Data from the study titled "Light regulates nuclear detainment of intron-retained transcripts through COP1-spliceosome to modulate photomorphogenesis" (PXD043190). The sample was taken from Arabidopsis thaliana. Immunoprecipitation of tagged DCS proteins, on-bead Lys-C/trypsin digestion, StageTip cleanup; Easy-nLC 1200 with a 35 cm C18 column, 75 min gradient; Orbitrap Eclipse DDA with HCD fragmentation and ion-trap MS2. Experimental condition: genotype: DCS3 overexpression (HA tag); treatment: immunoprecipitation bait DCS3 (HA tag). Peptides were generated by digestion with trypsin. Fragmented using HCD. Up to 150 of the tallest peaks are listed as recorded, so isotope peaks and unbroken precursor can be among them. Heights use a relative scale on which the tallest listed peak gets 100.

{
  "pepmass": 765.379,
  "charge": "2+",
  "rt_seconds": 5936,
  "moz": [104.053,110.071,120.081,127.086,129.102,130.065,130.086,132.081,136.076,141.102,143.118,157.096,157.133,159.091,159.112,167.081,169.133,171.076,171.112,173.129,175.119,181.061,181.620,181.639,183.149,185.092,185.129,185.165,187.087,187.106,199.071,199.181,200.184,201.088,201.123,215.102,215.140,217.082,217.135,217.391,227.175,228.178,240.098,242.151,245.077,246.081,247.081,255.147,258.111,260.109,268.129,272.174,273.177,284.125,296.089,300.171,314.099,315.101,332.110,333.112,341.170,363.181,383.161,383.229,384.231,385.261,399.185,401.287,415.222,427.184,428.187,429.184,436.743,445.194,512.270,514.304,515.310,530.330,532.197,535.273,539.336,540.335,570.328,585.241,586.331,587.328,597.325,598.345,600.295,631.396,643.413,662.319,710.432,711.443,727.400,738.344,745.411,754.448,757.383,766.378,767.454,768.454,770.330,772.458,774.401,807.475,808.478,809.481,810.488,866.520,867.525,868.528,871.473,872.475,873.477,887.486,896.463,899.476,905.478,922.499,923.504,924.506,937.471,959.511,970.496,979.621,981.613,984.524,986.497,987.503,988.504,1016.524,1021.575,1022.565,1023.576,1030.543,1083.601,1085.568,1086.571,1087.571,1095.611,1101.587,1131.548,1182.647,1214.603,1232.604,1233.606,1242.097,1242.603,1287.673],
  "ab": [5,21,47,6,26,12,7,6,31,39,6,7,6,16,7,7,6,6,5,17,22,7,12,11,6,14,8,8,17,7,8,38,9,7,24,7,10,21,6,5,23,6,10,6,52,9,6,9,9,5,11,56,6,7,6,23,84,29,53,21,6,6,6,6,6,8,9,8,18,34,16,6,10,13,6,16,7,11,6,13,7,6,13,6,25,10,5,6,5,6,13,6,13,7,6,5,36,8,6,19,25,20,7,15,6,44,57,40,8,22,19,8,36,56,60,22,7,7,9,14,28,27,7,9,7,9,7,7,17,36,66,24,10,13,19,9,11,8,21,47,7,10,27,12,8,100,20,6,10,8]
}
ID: DESLVDPLM[+15.9949]ELPR 99%
Mods: oxidation on M9
Intensity explained: 25%
Order not fixed by the main ion series: D1-E2, P7-M9
Assignments:
175.119,y1
272.174,y2
385.261,y3
514.304,y4
871.473,y7
986.497,y8
1085.568,y9
245.077,b2
332.110,b3
445.194,b4
255.147,y2-NH3
757.383,y6-NH3
807.475,y7-CH4SO
922.499,y8-CH4SO
1021.575,y9-CH4SO
314.099,b3-H2O
427.184,b4-H2O
738.344,b7-H2O
217.082,a2
415.222,int SLVD
104.053,Imm-M
246.081,b2 isotope
273.177,y2 isotope
315.101,b3-H2O isotope
333.112,b3 isotope
428.187,b4-H2O isotope
515.310,y4 isotope